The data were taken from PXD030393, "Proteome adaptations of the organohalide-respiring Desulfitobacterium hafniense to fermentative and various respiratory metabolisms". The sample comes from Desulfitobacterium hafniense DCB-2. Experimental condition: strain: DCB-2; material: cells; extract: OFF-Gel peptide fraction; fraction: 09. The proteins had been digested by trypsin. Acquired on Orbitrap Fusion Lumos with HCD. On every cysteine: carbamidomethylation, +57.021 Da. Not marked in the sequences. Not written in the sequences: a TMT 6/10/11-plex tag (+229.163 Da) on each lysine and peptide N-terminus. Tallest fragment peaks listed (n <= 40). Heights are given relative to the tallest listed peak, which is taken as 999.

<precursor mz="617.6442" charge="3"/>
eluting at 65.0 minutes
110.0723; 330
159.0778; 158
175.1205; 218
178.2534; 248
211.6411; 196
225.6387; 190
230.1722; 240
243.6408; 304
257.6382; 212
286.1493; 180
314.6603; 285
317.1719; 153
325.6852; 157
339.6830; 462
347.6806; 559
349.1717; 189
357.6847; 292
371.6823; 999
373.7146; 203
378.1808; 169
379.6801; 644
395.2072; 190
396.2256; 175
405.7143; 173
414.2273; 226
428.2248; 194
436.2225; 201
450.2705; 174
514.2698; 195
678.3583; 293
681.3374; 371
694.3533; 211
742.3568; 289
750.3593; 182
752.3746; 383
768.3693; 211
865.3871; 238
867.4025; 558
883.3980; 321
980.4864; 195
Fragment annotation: -
Suggested sequence: unknown
Precursor neutral mass: 1849.911 Da